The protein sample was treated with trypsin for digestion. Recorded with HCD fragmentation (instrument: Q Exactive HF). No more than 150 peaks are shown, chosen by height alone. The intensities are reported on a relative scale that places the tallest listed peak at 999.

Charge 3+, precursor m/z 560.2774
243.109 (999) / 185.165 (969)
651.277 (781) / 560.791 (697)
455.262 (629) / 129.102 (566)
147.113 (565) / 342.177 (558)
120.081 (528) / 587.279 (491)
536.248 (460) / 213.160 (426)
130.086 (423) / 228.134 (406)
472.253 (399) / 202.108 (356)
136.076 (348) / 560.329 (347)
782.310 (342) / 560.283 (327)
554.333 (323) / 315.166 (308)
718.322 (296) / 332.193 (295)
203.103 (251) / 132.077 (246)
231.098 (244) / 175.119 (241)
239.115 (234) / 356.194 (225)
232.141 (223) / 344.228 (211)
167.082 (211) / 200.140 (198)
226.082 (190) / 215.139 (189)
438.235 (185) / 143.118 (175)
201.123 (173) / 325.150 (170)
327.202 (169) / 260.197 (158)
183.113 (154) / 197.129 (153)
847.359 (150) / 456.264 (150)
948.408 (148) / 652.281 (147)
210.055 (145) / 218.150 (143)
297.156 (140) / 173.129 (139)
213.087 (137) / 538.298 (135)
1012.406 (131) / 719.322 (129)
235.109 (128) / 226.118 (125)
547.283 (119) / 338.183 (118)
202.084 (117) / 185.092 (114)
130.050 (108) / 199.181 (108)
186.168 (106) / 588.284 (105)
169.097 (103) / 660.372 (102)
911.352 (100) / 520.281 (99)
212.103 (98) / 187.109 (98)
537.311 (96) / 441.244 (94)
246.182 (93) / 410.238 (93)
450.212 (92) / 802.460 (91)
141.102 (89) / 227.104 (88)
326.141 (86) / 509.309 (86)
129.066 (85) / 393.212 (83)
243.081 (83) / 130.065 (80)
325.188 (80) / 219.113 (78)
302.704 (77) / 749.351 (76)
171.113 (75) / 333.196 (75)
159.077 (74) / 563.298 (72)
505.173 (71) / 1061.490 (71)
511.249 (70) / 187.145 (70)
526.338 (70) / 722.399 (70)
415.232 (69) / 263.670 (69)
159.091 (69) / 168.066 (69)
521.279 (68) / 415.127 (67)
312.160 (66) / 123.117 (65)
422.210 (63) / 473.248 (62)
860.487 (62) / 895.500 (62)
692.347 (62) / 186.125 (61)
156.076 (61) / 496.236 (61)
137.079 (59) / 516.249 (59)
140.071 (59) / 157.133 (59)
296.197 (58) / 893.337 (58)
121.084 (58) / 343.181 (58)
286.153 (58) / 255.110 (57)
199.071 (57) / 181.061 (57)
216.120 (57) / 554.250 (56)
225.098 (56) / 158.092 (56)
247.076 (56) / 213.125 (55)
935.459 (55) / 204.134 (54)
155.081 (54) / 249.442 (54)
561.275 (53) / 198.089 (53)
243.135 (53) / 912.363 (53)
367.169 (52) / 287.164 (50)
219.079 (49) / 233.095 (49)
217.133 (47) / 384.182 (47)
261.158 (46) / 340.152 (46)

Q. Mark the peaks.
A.
147.113,y1 +K
218.150,y2 +A
332.193,y3 +N
536.248,y5 +GM[Oxidation]
651.277,y6 +D
326.141,y6^2
782.310,y7 +M
911.352,y8 +E
1012.406,y9 +T
213.160,b2 +VI
327.202,b3 +N
455.262,b4 +Q
554.333,b5 +V
129.102,y1-18
130.086,y1-17
200.140,y2-18
201.123,y2-17
315.166,y3-17
415.232,y4-64
472.253,y5-64
587.279,y6-64
718.322,y7-64
847.359,y8-64
893.337,y8-18
948.408,y9-64
1061.490,y10-64
554.250,y10-18^2
438.235,b4-17
537.311,b5-17
185.165,a2
526.338,a5
342.177,NQV internal
356.194,INQ internal
186.168,a2 iso1
333.196,y3 iso1
343.181,NQV internal iso1
456.264,b4 iso1
588.284,y6-64 iso1
652.281,y6 iso1
719.322,y7-64 iso1
912.363,y8 iso1

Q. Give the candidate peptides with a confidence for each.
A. VINQVLTEMDGM[Oxidation]NAK [very high]